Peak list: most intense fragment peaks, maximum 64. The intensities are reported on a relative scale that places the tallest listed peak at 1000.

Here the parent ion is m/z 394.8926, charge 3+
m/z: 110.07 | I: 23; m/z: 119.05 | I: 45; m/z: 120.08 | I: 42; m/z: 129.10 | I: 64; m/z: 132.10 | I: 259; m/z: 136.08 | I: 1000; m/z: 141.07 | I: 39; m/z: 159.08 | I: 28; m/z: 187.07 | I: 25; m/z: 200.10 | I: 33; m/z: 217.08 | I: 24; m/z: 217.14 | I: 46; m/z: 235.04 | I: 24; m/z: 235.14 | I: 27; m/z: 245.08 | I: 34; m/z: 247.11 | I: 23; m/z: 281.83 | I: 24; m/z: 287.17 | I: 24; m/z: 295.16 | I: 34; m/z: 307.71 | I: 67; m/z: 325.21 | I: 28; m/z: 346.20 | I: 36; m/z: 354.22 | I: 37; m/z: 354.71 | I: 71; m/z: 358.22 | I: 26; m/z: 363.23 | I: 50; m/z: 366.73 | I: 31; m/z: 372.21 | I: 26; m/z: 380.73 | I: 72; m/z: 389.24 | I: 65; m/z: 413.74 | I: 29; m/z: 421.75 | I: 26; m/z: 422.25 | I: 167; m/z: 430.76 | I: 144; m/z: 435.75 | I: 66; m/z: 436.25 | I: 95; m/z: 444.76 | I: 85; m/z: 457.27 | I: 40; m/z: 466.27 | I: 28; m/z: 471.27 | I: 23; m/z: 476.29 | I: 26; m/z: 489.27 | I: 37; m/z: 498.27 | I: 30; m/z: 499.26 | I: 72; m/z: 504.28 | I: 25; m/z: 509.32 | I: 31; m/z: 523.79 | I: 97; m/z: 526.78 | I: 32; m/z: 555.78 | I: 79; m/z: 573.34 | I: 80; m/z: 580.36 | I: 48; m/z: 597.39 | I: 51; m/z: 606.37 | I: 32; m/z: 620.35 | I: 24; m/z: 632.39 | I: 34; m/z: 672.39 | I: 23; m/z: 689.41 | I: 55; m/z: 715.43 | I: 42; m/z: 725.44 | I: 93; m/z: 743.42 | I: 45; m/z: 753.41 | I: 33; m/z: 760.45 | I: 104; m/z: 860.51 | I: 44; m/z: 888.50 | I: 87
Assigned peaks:
136.08 imm Y
132.10 y1
436.25 b7-17(2+)
725.44 b6
888.50 b7
444.76 b7(2+)
354.71 b6-17(2+)
435.75 b7-18(2+)
597.39 b5
363.23 b6(2+)
580.36 b5-17
860.51 a7
354.22 b6-18(2+)
295.16 y2
200.10 int(AQ)
Potential peptides:
1) RKLAQQYYL	probable, 95%
Mass error: +0.2 ppm; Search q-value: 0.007; Protein match: Proteasome subunit alpha type-2 (PSMA2, P25787); Location: 91-99; Taxon: Homo sapiens; Residues whose order the peaks leave open: R1-Q5

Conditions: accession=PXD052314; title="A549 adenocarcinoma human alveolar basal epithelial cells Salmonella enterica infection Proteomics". The study's record names Escherichia coli and Homo sapiens. The sample: strain: A549; material: cells. Sample preparation did not include digestion with a protease. The fragmentation method was HCD, and the measurements were made on Orbitrap Exploris 480.